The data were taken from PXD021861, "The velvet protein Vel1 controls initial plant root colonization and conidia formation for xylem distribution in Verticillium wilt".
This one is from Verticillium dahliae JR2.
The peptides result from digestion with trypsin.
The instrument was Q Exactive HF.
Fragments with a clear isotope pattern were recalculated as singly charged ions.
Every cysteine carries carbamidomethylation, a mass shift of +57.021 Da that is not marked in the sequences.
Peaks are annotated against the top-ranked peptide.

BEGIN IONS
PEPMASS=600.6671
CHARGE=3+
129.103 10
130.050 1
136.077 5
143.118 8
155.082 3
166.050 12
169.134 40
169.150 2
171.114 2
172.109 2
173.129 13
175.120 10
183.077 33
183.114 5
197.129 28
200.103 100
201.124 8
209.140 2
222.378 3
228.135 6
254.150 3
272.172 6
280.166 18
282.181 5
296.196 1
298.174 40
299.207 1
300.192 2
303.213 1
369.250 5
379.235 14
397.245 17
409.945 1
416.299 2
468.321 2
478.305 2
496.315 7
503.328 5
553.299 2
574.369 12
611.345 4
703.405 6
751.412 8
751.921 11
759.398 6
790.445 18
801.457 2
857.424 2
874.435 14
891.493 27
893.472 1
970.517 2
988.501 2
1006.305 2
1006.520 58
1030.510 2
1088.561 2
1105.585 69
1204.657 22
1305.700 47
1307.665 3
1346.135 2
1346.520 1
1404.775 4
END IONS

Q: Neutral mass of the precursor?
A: 1798.979 Da, which is the difference m/z − 1.00728 multiplied by 3.

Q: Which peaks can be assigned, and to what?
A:
175.12,y1
303.21,y2
416.30,y3
503.33,y4
574.37,y5
703.41,y6
790.45,y7
891.49,y8
1006.52,y9
1105.59,y10
553.30,y10++
1204.66,y11
1305.70,y12
1404.78,y13
751.41,y14++
200.10,b2
988.50,y9-H2O
1088.56,y10-NH3
183.08,b2-NH3
172.11,a2
169.13,VP-CO internal
173.13,VT-CO internal
183.11,VT-H2O internal
197.13,VP internal
201.12,VT internal
228.14,QV internal
280.17,PVT-H2O internal
282.18,VTV-H2O internal
296.20,VPV internal
298.17,PVT internal
300.19,VTV internal
397.25,VPVT internal
496.32,PVTVV internal
611.35,PVTVVD internal
751.92,y14++ isotope

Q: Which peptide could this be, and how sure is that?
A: AQVPVTVVDTSEASLKR, almost certain

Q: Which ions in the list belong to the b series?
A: b2.

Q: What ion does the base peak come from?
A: m/z 200.103 is assigned as b2, that is, the first 2 residues (AQ), charge 1+.

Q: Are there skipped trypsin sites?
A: Number missed: 1, directly after K16.

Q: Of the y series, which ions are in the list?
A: y1, y2, y3, y4, y5, y6, y7, y8, y9, y10, y11, y12, y13 and y14.